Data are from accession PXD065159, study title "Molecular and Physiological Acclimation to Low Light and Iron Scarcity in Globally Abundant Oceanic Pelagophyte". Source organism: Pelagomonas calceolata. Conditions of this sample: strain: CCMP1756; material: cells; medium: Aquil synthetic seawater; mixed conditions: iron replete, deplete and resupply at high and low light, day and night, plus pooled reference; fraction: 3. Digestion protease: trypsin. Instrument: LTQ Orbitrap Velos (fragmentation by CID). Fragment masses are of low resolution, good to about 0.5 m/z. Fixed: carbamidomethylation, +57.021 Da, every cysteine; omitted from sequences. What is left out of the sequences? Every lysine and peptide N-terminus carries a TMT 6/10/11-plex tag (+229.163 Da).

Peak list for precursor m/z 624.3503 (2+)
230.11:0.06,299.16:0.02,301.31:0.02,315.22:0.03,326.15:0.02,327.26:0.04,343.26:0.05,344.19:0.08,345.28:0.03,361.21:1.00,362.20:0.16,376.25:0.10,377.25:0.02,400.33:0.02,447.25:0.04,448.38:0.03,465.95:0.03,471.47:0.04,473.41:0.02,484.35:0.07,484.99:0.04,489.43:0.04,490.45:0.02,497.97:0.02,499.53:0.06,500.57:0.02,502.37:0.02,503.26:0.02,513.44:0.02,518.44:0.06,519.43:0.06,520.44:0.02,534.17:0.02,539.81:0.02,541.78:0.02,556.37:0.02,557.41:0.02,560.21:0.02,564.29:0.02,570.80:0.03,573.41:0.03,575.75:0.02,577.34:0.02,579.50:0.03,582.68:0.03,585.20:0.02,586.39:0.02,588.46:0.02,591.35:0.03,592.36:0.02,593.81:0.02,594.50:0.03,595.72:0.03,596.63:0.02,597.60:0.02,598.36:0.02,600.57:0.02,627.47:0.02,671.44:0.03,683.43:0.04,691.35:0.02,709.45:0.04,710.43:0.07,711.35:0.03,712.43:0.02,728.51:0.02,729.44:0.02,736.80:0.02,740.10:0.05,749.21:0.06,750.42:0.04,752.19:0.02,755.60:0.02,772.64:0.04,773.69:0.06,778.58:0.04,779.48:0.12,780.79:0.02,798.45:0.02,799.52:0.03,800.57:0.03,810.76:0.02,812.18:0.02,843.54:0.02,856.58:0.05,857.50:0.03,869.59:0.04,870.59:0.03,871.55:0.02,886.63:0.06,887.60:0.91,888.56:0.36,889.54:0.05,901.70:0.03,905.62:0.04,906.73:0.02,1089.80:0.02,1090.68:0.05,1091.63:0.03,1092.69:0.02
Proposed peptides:
  LGVTATDWR, confident, 98%
Modified residues: only the fixed ones | Precursor error: -1.0 ppm | Bond coverage: 3 of 8 | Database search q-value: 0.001 | From protein: Intraflagellar transport protein 122 homolog (PECAL_2P08390, A0A8J2WGR4) | Position in protein: 591-599 | Neutral mass: 1246.686 Da
Assigned peaks:
mz,ion
315.22,a1
344.19,y2-NH3
361.21,y2
362.20,y2 iso1
400.33,b2
577.34,y4
671.44,b5
869.59,b7-H2O
887.60,b7
888.56,b7 iso1